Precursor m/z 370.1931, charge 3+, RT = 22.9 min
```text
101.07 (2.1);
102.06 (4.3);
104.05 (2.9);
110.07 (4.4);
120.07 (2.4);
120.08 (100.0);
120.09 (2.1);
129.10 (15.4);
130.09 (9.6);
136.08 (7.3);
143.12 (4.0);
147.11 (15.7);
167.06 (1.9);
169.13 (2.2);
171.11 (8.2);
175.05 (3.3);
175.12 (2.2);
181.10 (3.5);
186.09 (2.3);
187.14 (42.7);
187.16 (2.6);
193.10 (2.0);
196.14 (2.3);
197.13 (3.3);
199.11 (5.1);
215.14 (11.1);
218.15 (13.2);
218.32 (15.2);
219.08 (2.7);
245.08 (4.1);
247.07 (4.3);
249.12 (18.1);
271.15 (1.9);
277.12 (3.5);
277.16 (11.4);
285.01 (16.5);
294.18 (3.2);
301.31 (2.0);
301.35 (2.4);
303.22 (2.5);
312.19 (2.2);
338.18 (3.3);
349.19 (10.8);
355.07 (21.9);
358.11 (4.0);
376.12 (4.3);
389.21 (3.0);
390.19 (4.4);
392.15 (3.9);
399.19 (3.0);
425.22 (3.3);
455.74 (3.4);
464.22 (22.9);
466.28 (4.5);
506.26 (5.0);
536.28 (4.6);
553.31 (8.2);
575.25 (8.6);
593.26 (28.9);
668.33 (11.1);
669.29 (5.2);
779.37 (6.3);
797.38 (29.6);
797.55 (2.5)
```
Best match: PTIEDSYRK
Assignment confidence: 99%
Modifications: none
Molecular formula: C48H77N13O17
Matched intensity: 30%
Bond coverage: 8 of 8
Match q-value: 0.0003
Precursor neutral mass: 1107.557 Da
Peptide ends: one end was not made by the enzyme
Order not fixed by the main ion series: none
Explained peaks:
* 102.06 = Imm-E
* 129.10 = y1-H2O
* 130.09 = y1-NH3
* 136.08 = Imm-Y
* 147.11 = y1
* 171.11 = a2
* 181.10 = b2-H2O
* 199.11 = b2
* 277.16 = y4^2+
* 294.18 = b3-H2O
* 303.22 = y2
* 312.19 = b3
* 390.19 = y6-H2O^2+
* 399.19 = y6^2+
* 455.74 = y7^2+
* 466.28 = y3
* 506.26 = y8^2+
* 536.28 = y4-NH3
* 553.31 = y4
* 668.33 = y5
* 779.37 = y6-H2O
* 797.38 = y6

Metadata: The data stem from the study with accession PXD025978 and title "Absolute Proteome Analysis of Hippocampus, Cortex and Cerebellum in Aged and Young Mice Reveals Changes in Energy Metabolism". Species of origin: Mus musculus. Sample details: strain: C57BL/10J; extract: SDS lysate, MED FASP LysC and trypsin digest. The digest was prepared with trypsin. Instrument: Q Exactive HF, HCD.